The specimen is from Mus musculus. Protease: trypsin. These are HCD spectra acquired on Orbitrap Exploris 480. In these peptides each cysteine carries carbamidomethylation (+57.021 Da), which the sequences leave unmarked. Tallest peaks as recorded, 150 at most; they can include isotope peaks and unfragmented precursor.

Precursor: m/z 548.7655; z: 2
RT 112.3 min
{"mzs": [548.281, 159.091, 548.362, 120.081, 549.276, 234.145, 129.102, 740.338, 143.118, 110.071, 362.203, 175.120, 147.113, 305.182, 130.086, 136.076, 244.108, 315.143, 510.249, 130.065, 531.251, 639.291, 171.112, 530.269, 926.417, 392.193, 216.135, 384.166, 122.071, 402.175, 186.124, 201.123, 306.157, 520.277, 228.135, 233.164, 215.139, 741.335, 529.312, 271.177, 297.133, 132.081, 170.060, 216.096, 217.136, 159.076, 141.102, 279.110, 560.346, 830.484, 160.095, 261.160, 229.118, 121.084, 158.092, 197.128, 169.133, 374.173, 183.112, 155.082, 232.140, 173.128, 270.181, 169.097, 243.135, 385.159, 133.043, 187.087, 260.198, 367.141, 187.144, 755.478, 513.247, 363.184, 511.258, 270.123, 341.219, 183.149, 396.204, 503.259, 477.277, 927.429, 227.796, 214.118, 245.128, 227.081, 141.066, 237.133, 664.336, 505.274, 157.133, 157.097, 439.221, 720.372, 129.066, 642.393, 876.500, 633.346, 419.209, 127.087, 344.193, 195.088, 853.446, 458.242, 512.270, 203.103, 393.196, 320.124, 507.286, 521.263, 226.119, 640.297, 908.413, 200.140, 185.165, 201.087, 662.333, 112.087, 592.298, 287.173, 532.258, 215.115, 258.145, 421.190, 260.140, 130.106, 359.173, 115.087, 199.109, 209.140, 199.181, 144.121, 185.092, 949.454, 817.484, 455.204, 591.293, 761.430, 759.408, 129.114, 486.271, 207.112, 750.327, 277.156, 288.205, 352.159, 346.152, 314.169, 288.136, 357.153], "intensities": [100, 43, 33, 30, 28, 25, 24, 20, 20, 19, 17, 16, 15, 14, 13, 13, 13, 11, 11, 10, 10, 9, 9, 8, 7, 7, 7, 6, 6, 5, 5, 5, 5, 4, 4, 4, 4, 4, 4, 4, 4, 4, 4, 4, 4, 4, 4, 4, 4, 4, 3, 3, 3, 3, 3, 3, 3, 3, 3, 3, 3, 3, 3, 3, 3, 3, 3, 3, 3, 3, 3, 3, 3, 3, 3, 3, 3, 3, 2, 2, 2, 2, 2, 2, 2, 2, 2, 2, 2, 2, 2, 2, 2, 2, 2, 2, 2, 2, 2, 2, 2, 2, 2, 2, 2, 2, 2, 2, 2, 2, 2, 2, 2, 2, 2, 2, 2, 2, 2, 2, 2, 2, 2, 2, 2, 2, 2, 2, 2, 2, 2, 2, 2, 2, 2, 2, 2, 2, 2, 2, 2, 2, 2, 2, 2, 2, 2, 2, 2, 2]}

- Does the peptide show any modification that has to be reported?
  No, there is none to report.

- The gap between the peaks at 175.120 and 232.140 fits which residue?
  The separation is 57.020, consistent with glycine (G) at residue mass 57.021.

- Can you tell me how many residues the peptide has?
  The peptide has 9 residues.

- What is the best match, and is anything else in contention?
  GLWTEFMGR
Confidence in the match: near certain, 99%
Lower-ranked matches: none found

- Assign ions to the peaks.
  112.087 [imm(R-NH3)]; 120.081 [imm(F)]; 121.084 [imm(F) iso1]; 129.114 [imm(R)]; 143.118 [a_2]; 144.121 [a_2 iso1]; 158.092 [y_1-NH3]; 159.091 [imm(W)]; 160.095 [imm(W) iso1]; 171.112 [b_2]; 175.120 [y_1]; 215.115 [y_2-NH3]; 232.140 [y_2]; 346.152 [y_3-NH3]; 363.184 [y_3]; 455.204 [y_7-NH3++]; 458.242 [b_4]; 510.249 [y_4]; 639.291 [y_5]; 640.297 [y_5 iso1]; 740.338 [y_6]; 741.335 [y_6 iso1]; 908.413 [y_7-H2O]; 926.417 [y_7]
Apparently also in the isolation window: INILIPLSGR (2+), giving 228.135 [b_2]; 341.219 [b_3]; 529.312 [y_5]; 642.393 [y_6]; 755.478 [y_7]